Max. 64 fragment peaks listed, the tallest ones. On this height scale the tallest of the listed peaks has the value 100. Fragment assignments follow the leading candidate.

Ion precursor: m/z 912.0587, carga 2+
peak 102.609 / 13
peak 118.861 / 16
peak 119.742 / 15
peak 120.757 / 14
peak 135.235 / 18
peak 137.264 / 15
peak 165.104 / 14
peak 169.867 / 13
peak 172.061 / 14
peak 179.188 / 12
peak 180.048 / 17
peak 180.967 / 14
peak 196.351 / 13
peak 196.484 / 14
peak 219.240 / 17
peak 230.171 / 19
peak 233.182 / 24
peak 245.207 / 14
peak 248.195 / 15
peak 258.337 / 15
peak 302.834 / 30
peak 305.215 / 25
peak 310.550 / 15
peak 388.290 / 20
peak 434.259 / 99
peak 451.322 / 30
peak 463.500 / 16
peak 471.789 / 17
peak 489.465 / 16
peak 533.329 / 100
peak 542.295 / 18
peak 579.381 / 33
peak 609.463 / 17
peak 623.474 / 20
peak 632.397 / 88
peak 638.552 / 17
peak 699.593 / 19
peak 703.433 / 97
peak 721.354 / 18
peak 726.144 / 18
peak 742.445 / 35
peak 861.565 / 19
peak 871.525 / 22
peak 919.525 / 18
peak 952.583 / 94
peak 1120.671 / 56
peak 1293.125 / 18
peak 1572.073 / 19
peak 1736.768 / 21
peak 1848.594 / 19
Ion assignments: 305.215 is whole tag, 434.259 is b1, 451.322 is y1, 533.329 is b2, 579.381 is y2, 632.397 is b3, 703.433 is b4, 742.445 is y3, 871.525 is b6, 952.583 is y5, 1120.671 is y7
Call: (tmtpro)-EVVAPAPLYQK(tmtpro)
Confidence: almost certain
Mods: a TMTpro tag on the N-terminus and a TMTpro tag on K11; Formula: C73[13C]14H141N15[15N]4O22; Precursor error: +9.8 ppm; Intensity explained: 51%; Taxon: Mus musculus

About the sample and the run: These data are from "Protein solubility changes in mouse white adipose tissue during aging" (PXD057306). Biological source: Mus musculus. Tissue fractions run on short SDS gels, in-gel trypsin digestion, 18-plex TMT labeling, pooling, basic pH reverse phase fractionation; nano C18 90 min gradient, Q Exactive HF data-dependent HCD MS/MS. Sample details: run type: fraction series; material: white adipose tissue; fraction: basic pH reverse phase fraction 34. Cleaved with trypsin. Instrument: Q Exactive HF; fragmentation: HCD.